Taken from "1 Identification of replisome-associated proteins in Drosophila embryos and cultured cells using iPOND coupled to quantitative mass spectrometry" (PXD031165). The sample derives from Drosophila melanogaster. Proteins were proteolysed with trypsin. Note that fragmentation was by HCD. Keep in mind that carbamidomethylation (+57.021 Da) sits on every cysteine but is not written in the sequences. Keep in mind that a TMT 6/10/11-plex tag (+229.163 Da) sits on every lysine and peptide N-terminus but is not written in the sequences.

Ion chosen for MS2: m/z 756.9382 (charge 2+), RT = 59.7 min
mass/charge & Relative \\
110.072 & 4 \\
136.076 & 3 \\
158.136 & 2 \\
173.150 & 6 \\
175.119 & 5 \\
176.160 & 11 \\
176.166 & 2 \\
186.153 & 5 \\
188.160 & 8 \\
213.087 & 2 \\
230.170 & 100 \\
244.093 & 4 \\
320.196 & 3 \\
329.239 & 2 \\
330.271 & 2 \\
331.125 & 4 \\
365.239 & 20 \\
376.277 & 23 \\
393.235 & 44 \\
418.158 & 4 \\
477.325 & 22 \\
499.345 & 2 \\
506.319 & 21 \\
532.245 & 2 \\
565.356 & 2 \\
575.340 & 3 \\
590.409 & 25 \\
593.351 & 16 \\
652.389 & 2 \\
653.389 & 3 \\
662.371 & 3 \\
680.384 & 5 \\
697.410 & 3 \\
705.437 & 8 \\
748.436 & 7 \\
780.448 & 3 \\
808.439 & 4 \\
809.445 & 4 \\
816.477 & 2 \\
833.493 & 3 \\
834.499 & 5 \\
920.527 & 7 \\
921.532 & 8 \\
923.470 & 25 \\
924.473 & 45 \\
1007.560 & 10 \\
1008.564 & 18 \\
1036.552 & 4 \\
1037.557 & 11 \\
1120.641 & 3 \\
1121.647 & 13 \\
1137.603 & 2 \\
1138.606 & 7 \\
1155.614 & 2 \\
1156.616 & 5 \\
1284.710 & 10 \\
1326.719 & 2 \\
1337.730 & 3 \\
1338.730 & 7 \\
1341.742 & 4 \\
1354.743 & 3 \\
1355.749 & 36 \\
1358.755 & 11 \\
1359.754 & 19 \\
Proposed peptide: YLSSQDITK 99%
Chemical formula: C62[13C]8H115N13[15N]2O21
Monoisotopic mass: 1511.8601 Da
Precursor mass error: +1.2 ppm
Explained intensity: 61%
Taxon: Drosophila melanogaster
Order not shown by the fragments: none
Matched peaks: 230.170 intact tag | 393.235 b1 | 590.409 y3 | 923.470 b6 | 376.277 y1 | 477.325 y2 | 506.319 b2 | 365.239 a1 | 1008.564 a7 | 593.351 b3 | 1007.560 y7 | 705.437 y4 | 921.532 y6 isotope | 920.527 y6 | 680.384 b4 | 809.445 b5 isotope | 808.439 b5 | 1036.552 b7 | 418.158 int SSQD | 331.125 int SQD | 244.093 int QD | 1120.641 y8 | 136.076 Y immonium | 833.493 y5 | 780.448 a5 | 662.371 b4-H2O | 575.340 b3-H2O | 1137.603 b8 | 565.356 a3 | 652.389 a4